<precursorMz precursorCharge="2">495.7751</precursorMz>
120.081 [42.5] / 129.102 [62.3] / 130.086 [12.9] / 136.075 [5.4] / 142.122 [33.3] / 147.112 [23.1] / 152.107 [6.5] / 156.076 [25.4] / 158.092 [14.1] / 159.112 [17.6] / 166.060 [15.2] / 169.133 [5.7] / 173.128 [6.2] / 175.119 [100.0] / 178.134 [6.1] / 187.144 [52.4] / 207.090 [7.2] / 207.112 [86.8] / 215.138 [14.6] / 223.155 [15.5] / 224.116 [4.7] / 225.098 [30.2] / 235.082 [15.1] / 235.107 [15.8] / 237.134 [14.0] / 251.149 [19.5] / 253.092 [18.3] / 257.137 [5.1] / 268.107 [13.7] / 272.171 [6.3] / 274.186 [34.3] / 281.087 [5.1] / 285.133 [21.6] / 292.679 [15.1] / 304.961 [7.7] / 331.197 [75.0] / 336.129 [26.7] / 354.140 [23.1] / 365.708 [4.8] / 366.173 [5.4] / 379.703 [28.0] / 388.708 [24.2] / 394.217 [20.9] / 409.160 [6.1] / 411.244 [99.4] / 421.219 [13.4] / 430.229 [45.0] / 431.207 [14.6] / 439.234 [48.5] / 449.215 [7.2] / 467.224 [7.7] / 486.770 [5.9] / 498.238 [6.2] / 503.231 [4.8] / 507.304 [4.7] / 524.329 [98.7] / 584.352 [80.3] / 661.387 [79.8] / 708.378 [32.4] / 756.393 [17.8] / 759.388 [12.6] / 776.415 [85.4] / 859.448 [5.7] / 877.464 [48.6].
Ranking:
1. ITN(deam)HIHVR (confidence 99%)
Chemical formula: C43H71N15O12; Error: -5.1 ppm; Share of listed intensity explained: 61%; Backbone bonds with an ion: 7 of 7; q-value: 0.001; Protein match: DNA replication licensing factor MCM2 (Mcm2, P97310); Location: 277-284; Taxon: Mus musculus; Precursor neutral mass: 989.536 Da
Assigned peaks: {"y1": 175.119, "y2": 274.186, "y3": 411.244, "y4": 524.329, "y5": 661.387, "y5++": 331.197, "y6": 776.415, "y6++": 388.708, "y7": 877.464, "y7++": 439.234, "b2": 215.138, "b4": 467.224, "y1-NH3": 158.092, "y3-NH3": 394.217, "y4-NH3": 507.304, "y6-NH3": 759.388, "y7-H2O": 859.448, "y7-H2O++": 430.229, "b4-H2O": 449.215, "a2": 187.144, "parent-H2O++": 486.770, "internal HI-CO": 223.155, "internal N(deam)H-CO": 225.098, "internal HV": 237.134, "internal HI": 251.149, "internal N(deam)H": 253.092, "internal TN(deam)H-H2O": 336.129, "internal TN(deam)H": 354.140, "internal N(deam)HI": 366.173, "internal N(deam)HIH": 503.231}

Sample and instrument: The sample was obtained from Mus musculus. Sample conditions: material: male germ cells; fraction: fraction 2. The peptides come from proteins digested with trypsin. Acquired on Q Exactive HF with HCD.